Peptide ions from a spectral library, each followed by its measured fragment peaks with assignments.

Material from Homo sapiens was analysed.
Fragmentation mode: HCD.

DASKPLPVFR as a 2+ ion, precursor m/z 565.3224
120.081	2	immonium F
129.103	39	?
158.093	1	y_1-NH3
159.077	4	a_2
169.134	1	internal PV-CO
171.113	1	?
175.119	5	y_1
183.150	2	internal PL-CO
185.165	1	?
187.072	4	b_2
197.129	2	internal PV
198.124	7	internal SK-H2O
199.181	3	?
211.145	2	internal PL
216.135	19	internal SK
227.176	2	?
248.161	1	?
274.104	2	b_3
288.204	1	?
305.161	3	y_2-NH3
344.197	1	internal PVF
428.776	2	y_7²⁺
458.277	1	?
501.284	5	y_4-NH3
507.807	1	y_9²⁺
518.310	12	y_4
556.811	1	prec-NH3²⁺
631.394	4	y_5
711.424	3	y_6-NH3
728.447	100	y_6
856.540	3	y_7
943.573	2	y_8
967.475	2	?
Match confidence: very high

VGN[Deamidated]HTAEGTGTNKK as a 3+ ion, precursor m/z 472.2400
101.071	2	?
102.056	2	immonium E
110.072	9	immonium H
112.088	2	?
129.066	2	?
129.103	100	a_2
130.086	6	y_1-NH3
131.081	3	internal GT-CO
147.113	15	y_1
156.077	4	?
157.097	15	b_2
157.109	1	?
159.076	2	internal GT
173.092	1	internal TA
175.119	6	?
183.113	3	?
200.139	20	?
202.083	2	?
214.119	5	?
222.080	2	?
223.108	2	?
225.099	4	?
226.119	2	?
230.114	2	?
243.145	1	internal NK
244.165	4	?
260.197	7	?
272.125	1	b_3
272.171	1	?
274.164	5	y_5²⁺
275.208	4	y_2
282.121	4	?
282.666	2	?
304.187	4	?
310.115	16	internal GN[Deamidated]H
324.688	2	y_6²⁺
325.187	6	?
327.203	2	?
344.192	2	y_7-H2O²⁺
353.198	6	y_7²⁺
355.213	1	?
357.250	2	?
367.245	1	?
373.706	23	?
381.864	2	y_11³⁺
387.274	1	?
389.249	2	y_3
393.153	4	?
409.179	3	b_4
409.733	2	?
410.235	2	?
411.162	5	internal GN[Deamidated]HT
414.205	4	?
414.867	4	?
418.743	8	?
419.241	16	?
420.202	7	?
433.211	2	?
433.544	5	?
437.756	4	?
439.213	12	y_13³⁺
453.285	2	?
454.270	2	?
456.281	2	?
460.229	5	?
462.750	1	?
464.220	2	?
464.750	4	?
466.236	12	prec-H2O³⁺
466.565	9	prec-NH3³⁺
482.198	4	?
490.300	5	y_4
494.761	1	y_10-H2O²⁺
503.760	6	y_10²⁺
536.269	4	?
547.319	17	y_5
563.286	10	y_11-H2O²⁺
572.292	26	y_11²⁺
593.231	1	?
611.243	8	?
612.294	5	?
620.798	9	y_12-H2O²⁺
629.807	13	y_12²⁺
640.304	11	?
648.364	6	y_6
649.308	47	y_13-H2O²⁺
658.315	99	y_13²⁺
668.261	1	?
705.389	14	y_7
710.311	2	b_7
728.386	1	?
746.402	86	?
767.330	2	b_8
816.423	2	y_8-H2O
817.412	4	y_8-NH3
834.428	8	y_8
905.470	10	y_9
988.488	2	?
1006.519	17	y_10
1169.499	1	?
Match confidence: very high

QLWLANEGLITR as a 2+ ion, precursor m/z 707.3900
101.071	21	a_1
102.055	19	immonium E
103.054	3	?
104.053	5	?
105.448	3	?
110.072	31	?
120.081	100	?
129.066	21	?
129.102	36	?
130.050	4	?
130.066	4	?
130.086	11	?
131.081	4	?
132.080	5	?
133.043	5	?
136.076	37	?
141.065	14	?
141.102	4	?
143.117	4	internal GL-CO
144.080	4	?
145.060	4	?
147.112	22	?
155.081	5	?
156.076	7	?
157.133	4	internal LA-CO
158.092	5	y_1-NH3
159.078	5	internal EG-CO
159.092	89	immonium W
166.061	4	?
169.133	5	?
171.112	7	internal GL
175.119	32	y_1
183.113	3	?
185.092	4	?
185.128	5	internal LA
187.071	5	internal EG
187.086	21	?
196.144	35	?
197.128	48	internal IT-H2O
199.071	5	?
199.107	14	?
199.179	6	?
200.141	7	?
201.123	22	?
207.112	5	?
213.087	6	?
214.154	69	a_2
215.139	5	internal IT
223.107	15	?
224.139	38	b_2-H2O
225.122	12	b_2-NH3
226.119	5	?
227.101	17	?
228.134	5	?
229.118	4	?
233.164	5	?
242.149	28	b_2
244.092	4	internal NE
251.102	14	?
255.146	7	?
258.145	4	?
259.139	4	y_2-NH3
262.150	4	?
262.365	3	?
272.175	17	internal LW-CO
276.166	5	y_2
279.098	4	?
285.134	17	?
288.133	3	?
300.170	6	internal LW
335.140	4	?
364.147	4	?
373.208	53	?
380.146	4	?
383.209	5	?
387.680	3	?
389.249	12	y_3
393.191	3	?
400.161	3	?
410.216	14	b_3-H2O
411.202	38	b_3-NH3
416.173	13	?
428.228	17	b_3
443.454	3	?
450.345	3	?
453.244	7	?
559.355	32	y_5
688.397	13	y_6
801.331	20	?
802.445	39	y_7
856.453	5	y_8-NH3
873.481	89	y_8
986.561	48	y_9
1155.613	7	y_10-NH3
1172.642	62	y_10
Match confidence: high

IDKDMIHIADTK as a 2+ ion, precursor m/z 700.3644
101.071	8	?
101.108	4	immonium K
102.055	6	?
110.071	47	immonium H
116.016	2	?
119.081	25	?
120.081	13	?
122.071	2	?
129.066	2	?
129.102	100	y_1-H2O
130.086	23	y_1-NH3
133.043	16	?
136.076	9	?
139.086	2	?
141.102	6	?
143.081	2	?
143.118	10	?
147.113	29	y_1
166.061	3	?
169.097	4	?
171.113	2	?
171.148	2	?
175.118	6	?
178.064	10	?
183.112	6	?
183.149	2	?
184.108	2	?
185.092	2	?
195.076	8	?
199.108	4	?
200.139	6	?
201.123	7	a_2
204.134	2	?
209.092	8	?
213.087	2	?
213.124	3	?
223.155	12	?
226.118	21	?
227.101	2	?
228.134	6	?
229.118	6	b_2
230.114	15	?
230.150	12	y_2-H2O
234.123	2	?
240.134	4	?
241.081	2	?
244.129	17	?
244.167	3	?
247.074	2	?
248.160	58	y_2
251.150	17	?
258.144	5	?
262.084	2	?
299.171	5	?
301.150	4	?
304.177	6	?
341.144	2	?
359.156	6	internal DKD
363.187	8	y_3
364.234	2	internal IHI
375.170	2	internal KDM
382.189	9	internal MIH
416.211	2	y_4-H2O
434.225	18	y_4
437.215	13	internal HIAD
454.228	4	b_4-H2O
460.255	2	?
469.223	4	?
472.240	12	b_4
488.256	2	internal KDMI
495.274	4	internal MIHI
497.217	13	internal DMIH
527.280	5	?
538.262	3	?
547.307	14	y_5
550.296	2	?
603.282	8	b_5
610.300	5	?
625.315	5	?
666.356	2	y_6-H2O
681.338	5	?
684.366	24	y_6
710.400	2	?
716.365	4	b_6
733.368	2	?
738.395	4	?
740.334	7	?
752.325	2	?
796.361	6	?
797.456	7	y_7
825.426	5	a_7
853.425	10	b_7
924.465	7	?
928.487	8	y_8
956.419	5	?
966.496	4	?
1039.490	2	?
1040.503	4	?
1043.521	13	y_9
1171.611	2	y_10
Match confidence: very high

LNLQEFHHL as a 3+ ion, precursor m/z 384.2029
110.071	50	immonium H
110.078	3	?
110.457	4	?
111.044	3	?
115.050	2	?
116.016	2	?
120.080	29	immonium F
124.176	2	?
129.055	3	?
129.102	3	?
131.117	20	?
132.102	6	y_1
134.992	13	?
138.065	3	?
138.091	7	?
141.101	6	?
149.044	24	?
155.117	24	?
156.076	3	?
166.085	4	?
167.055	7	?
178.086	2	?
183.112	92	?
194.080	5	?
200.138	94	a_2
207.031	3	?
208.096	5	?
211.106	41	b_2-NH3
221.083	40	?
223.155	3	?
225.042	70	?
225.121	7	?
227.021	15	?
228.133	59	b_2
237.989	6	?
239.093	30	?
241.079	4	?
242.148	16	internal LQ
251.149	21	y_2-H2O
258.099	14	?
269.160	100	y_2
275.124	34	internal HH
277.149	6	y_4²⁺
278.146	3	?
281.050	6	?
281.980	4	?
285.133	5	internal FH
286.989	3	?
295.101	29	?
299.031	3	?
299.059	27	?
322.137	7	?
331.145	4	?
331.643	5	?
332.664	3	y_5-H2O²⁺
339.163	17	?
340.151	4	?
341.218	3	b_3
365.679	3	?
366.102	3	?
370.197	4	?
371.185	6	?
387.165	3	?
387.687	6	?
388.181	14	?
396.167	13	internal EFH-H2O
396.690	24	y_6-H2O²⁺
397.186	53	y_6-NH3²⁺
404.181	5	?
406.219	29	y_3
414.174	26	internal EFH
422.192	12	internal FHH
423.189	4	?
435.716	3	?
444.719	7	?
458.717	4	?
462.238	13	y_7²⁺
467.228	7	?
485.235	4	internal NLQE
497.211	6	?
502.235	5	?
505.229	5	?
510.745	13	y_8-NH3²⁺
511.248	14	y_8-NH3²⁺ iso1
518.254	4	?
519.262	4	y_8²⁺
523.241	12	?
524.225	7	?
525.208	5	?
533.223	13	?
551.235	14	internal EFHH
553.289	21	y_4
662.274	13	?
664.315	27	y_5-H2O
679.290	4	?
682.326	50	y_5
775.348	13	?
792.374	16	y_6-H2O
793.363	43	y_6-NH3
810.386	12	y_6
Match confidence: very high